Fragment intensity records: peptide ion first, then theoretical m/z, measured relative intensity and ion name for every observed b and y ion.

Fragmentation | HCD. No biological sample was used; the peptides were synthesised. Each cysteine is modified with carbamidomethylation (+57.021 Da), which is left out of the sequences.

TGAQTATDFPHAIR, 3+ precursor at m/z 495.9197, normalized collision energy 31
159.076 620 "b2";
175.119 120 "y1";
230.114 300 "b3";
248.653 200 "y4++";
288.203 70 "y2";
297.180 300 "y5++";
358.172 110 "b4";
359.240 180 "y3";
370.714 280 "y6++";
428.227 120 "y7++";
459.220 30 "b5";
478.751 430 "y8++";
514.270 370 "y9++";
564.793 390 "y10++";
593.352 1000 "y5";
628.823 60 "y11++";
664.341 30 "y12++";
692.852 20 "y13++";
740.420 370 "y6";
746.332 20 "b8";
855.447 250 "y7";
956.495 310 "y8";
1027.532 130 "y9";
1128.580 90 "y10"

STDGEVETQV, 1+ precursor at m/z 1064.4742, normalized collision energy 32
189.087 120 "b2";
246.145 250 "y2";
304.114 400 "b3";
347.193 330 "y3";
361.135 470 "b4";
476.235 1000 "y4";
490.178 1000 "b5";
575.304 80 "y5";
589.246 760 "b6";
718.289 250 "b7";
819.337 210 "b8"

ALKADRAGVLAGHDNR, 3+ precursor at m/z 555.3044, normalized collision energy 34
175.119 130 "y1";
185.128 130 "b2";
271.128 220 "y4++";
289.162 1000 "y2";
299.638 170 "y5++";
313.223 10 "b3";
328.198 20 "b6++";
335.157 160 "y6++";
384.261 30 "b4";
391.699 90 "y7++";
404.189 150 "y3";
441.761 110 "b9++";
498.303 50 "b10++";
499.287 10 "b5";
533.822 10 "b11++";
541.248 110 "y4";
583.313 210 "y11++";
598.269 370 "y5";
630.862 10 "b13++";
640.826 130 "y12++";
655.389 20 "b6";
669.306 400 "y6";
676.345 850 "y13++";
688.376 50 "b14++";
726.426 10 "b7";
740.392 910 "y14++";
745.397 10 "b15++";
782.390 110 "y7";
783.447 50 "b8";
796.934 60 "y15++";
882.516 120 "b9";
938.480 30 "y9";
995.600 40 "b10";
1009.517 30 "y10";
1066.637 20 "b11";
1123.658 30 "b12"

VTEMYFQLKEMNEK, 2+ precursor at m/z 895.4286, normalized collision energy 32
147.113 278 "y1";
201.123 333 "b2";
276.155 100 "y2";
330.166 755 "b3";
390.198 311 "y3";
461.206 311 "b4";
521.239 322 "y4";
583.797 200 "y9++";
624.270 133 "b5";
650.281 567 "y5";
665.329 256 "y10++";
730.849 322 "y11++";
771.338 67 "b6";
778.376 733 "y6";
795.371 355 "y12++";
845.894 367 "y13++";
891.460 645 "y7";
1012.481 67 "b8";
1019.519 489 "y8";
1166.587 1000 "y9";
1269.618 122 "b10";
1329.651 611 "y10";
1460.691 267 "y11";
1589.734 244 "y12"

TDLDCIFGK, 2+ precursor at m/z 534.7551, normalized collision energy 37
147.113 170 "y1";
204.134 530 "y2";
217.082 670 "b2";
330.166 30 "b3";
351.203 1000 "y3";
445.193 40 "b4";
464.287 180 "y4";
605.224 10 "b5";
624.317 290 "y5";
739.344 400 "y6";
852.428 240 "y7";
967.455 90 "y8"

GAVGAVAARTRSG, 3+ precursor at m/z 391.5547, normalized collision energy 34
129.066 70 "b2";
228.134 110 "b3";
359.701 20 "y7++";
409.236 50 "y8++";
420.220 20 "y4";
444.754 130 "y9++";
473.265 1000 "y10++";
522.799 320 "y11++"

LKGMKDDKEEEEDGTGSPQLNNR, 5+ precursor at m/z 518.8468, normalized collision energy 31
175.119 80 "y1";
242.186 110 "b2";
258.648 40 "y4++";
289.162 90 "y2";
371.204 610 "y6++";
403.205 610 "y3";
414.720 10 "y7++";
430.248 20 "b4";
478.226 20 "b12+++";
516.289 1000 "y4";
516.568 50 "b13+++";
523.271 20 "b9++";
535.575 40 "b14+++";
558.343 20 "b5";
569.258 30 "b15+++";
587.792 20 "b10++";
617.276 40 "b17+++";
644.347 250 "y5";
649.626 10 "b18+++";
652.314 40 "b11++";
673.370 20 "b6";
708.821 10 "y13++";
716.835 50 "b12++";
741.400 130 "y6";
774.348 60 "b13++";
788.397 20 "b7";
802.859 90 "b14++";
853.383 40 "b15++";
881.894 180 "b16++";
925.410 70 "b17++"

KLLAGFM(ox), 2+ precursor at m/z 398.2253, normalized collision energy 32
166.053 1000 "y1";
242.186 50 "b2";
313.122 190 "y2";
355.270 80 "b3";
370.143 60 "y3";
426.307 70 "b4";
441.180 70 "y4";
483.329 120 "b5";
630.397 120 "b6";
667.348 30 "y6"

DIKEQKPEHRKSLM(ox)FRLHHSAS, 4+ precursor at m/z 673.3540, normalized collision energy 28
574.970 1000 "y14+++";
735.720 333 "y18+++";
764.079 667 "b18+++";
778.734 667 "y19+++";
809.766 667 "b19+++";
821.433 667 "y20+++"

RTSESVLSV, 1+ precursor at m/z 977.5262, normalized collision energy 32
345.188 180 "b3";
474.231 1000 "b4";
561.263 390 "b5";
660.331 210 "b6";
773.415 300 "b7";
860.447 720 "b8"

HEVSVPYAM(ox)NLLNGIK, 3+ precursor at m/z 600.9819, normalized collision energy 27
147.113 120 "y1";
260.197 30 "y2";
267.109 100 "b2";
317.218 90 "y3";
325.169 440 "b6++";
366.177 100 "b3";
406.701 90 "b7++";
431.261 160 "y4";
442.219 230 "b8++";
453.209 120 "b4";
459.758 90 "y8++";
495.276 110 "y9++";
515.737 100 "b9++";
544.345 390 "y5";
552.278 1000 "b5";
572.758 30 "b10++";
625.334 400 "y11++";
629.300 110 "b11++";
649.330 30 "b6";
657.429 150 "y6";
771.472 370 "y7";
812.394 250 "b7";
883.431 170 "b8";
918.508 280 "y8";
989.545 230 "y9";
1030.466 30 "b9";
1144.509 40 "b10";
1152.608 70 "y10";
1249.661 20 "y11"

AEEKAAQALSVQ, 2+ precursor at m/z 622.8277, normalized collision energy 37
147.076 1000 "y1";
201.087 140 "b2";
246.145 210 "y2";
330.130 50 "b3";
333.177 40 "y3";
364.682 30 "b7++";
400.201 40 "b8++";
458.225 60 "b4";
529.262 110 "b5";
600.299 140 "b6";
728.357 120 "b7";
799.394 220 "b8";
912.479 40 "b9";
999.511 40 "b10"

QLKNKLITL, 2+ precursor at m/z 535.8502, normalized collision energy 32
132.102 150 "y1";
233.150 1000 "y2";
242.150 60 "b2";
346.234 60 "y3";
363.237 30 "b6++";
370.245 10 "b3";
415.279 60 "y7++";
419.779 30 "b7++";
470.303 110 "b8++";
471.821 30 "y8++";
587.413 40 "y5";
612.383 30 "b5";
701.456 80 "y6";
725.467 90 "b6";
829.551 210 "y7";
838.551 120 "b7";
939.599 10 "b8";
942.635 20 "y8"